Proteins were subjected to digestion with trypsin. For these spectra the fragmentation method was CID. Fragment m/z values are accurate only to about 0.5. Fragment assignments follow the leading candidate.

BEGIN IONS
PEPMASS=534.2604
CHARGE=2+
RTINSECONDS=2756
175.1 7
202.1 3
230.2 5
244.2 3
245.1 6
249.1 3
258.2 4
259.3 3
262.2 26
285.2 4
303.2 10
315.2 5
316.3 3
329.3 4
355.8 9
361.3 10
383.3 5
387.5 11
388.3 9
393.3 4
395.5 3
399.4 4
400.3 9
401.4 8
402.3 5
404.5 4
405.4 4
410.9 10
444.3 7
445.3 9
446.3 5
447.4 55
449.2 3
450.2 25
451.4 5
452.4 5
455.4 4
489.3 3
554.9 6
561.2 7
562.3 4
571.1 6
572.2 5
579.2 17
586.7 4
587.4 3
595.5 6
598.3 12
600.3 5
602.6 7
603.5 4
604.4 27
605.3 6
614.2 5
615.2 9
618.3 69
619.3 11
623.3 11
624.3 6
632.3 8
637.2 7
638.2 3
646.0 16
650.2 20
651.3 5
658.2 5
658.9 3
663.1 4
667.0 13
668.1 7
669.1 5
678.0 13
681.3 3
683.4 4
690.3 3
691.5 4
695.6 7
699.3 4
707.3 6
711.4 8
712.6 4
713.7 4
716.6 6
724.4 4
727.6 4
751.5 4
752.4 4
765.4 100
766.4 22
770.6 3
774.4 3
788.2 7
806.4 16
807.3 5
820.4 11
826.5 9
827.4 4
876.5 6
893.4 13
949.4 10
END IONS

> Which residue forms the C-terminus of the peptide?
That is arginine (R).

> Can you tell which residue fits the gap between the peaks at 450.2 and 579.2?
A difference of 129.0 is observed; it matches glutamate (E), residue mass 129.0.

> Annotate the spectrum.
[(262.2, "y(2) +SR"), (361.3, "y(3) +V"), (489.3, "y(5) +AG"), (618.3, "y(6) +E"), (765.4, "y(7) +F"), (447.4, "y(8)^2 +Q"), (303.2, "b(3) +SSQ"), (450.2, "b(4) +F"), (579.2, "b(5) +E"), (650.2, "b(6) +A"), (707.3, "b(7) +G"), (806.4, "b(8) +V"), (244.2, "y(2)-H2O"), (400.3, "y(4)-H2O"), (285.2, "b(3)-H2O"), (561.2, "b(5)-H2O"), (632.3, "b(6)-H2O"), (690.3, "b(7)-NH3"), (893.4, "b(9) or y(8)"), (451.4, "b(4) isotope"), (619.3, "y(6) isotope"), (651.3, "b(6) isotope"), (766.4, "y(7) isotope"), (807.3, "b(8) isotope")]

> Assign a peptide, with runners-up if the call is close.
SSQFEAGVSR - very strong, 99%

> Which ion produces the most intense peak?
m/z 765.4 is assigned as y(7), that is, the last 7 residues (FEAGVSR), charge 1+.

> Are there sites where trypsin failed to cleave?
Missed sites: 0.

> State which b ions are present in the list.
b3, b4, b5, b6, b7 and b8.